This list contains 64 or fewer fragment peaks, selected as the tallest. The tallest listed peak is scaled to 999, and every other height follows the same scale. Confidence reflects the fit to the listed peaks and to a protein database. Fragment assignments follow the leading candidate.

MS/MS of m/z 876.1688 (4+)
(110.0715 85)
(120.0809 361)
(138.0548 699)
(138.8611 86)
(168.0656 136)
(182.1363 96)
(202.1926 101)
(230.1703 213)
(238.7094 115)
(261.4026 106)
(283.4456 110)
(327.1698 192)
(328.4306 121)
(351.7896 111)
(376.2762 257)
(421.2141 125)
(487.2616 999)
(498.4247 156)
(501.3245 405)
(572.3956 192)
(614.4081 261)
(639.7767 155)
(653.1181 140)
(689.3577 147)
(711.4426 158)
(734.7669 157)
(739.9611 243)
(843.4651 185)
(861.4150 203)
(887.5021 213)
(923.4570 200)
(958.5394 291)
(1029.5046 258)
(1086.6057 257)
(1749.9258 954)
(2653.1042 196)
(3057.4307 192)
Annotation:
immonium H: 110.07
immonium F: 120.08
tag ion: 230.17
y(5): 487.26
b(3): 501.32
b(4): 614.41
y(7): 689.36
b(7): 887.50
y(9): 923.46
b(8): 958.54
b(9): 1086.61
Best hit: [+229.1629]-TVAISDAAQLPHDYC[+57.0215]TT[+79.9663]PGGTLFSTTPGGTR
Conf.: speculative, 35%
Alternatives: [+229.1629]-TVAISDAAQLPHDY[+79.9663]C[+57.0215]TTPGGTLFSTTPGGTR - speculative, 30%; [+229.1629]-TVAISDAAQLPHDYC[+57.0215]TTPGGT[+79.9663]LFSTTPGGTR - speculative, 10%; [+229.1629]-TVAISDAAQLPHDYC[+57.0215]T[+79.9663]TPGGTLFSTTPGGTR - speculative, 10%
The doubt is over which residue is modified.
Protein: Eukaryotic translation initiation factor 4E-binding protein 2 (EIF4EBP2, Q13542); Residues: 21-51; Species: Homo sapiens

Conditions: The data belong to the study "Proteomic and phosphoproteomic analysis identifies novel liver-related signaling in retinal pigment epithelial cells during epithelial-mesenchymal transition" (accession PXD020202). Sample origin: Homo sapiens. The study examines early signaling and protein abundance changes during epithelial-mesenchymal transition of human induced pluripotent stem cell-derived retinal pigment epithelium monolayers. EMT was induced by enzymatic dissociation or by co-treatment with TGF-beta and TNF-alpha, and the proteome and phosphoproteome were measured at 1 hour and 12 hours. Ten samples were multiplexed with TMT 10-plex. Recorded for this sample: strain: hiPSC-derived retinal pigment epithelium (from IMR-90 fibroblast iPSCs); material: cells. Proteins were cut into peptides with trypsin. What were the spectra measured on? Q Exactive. Charge deconvolution was applied to those fragments whose charge was readable.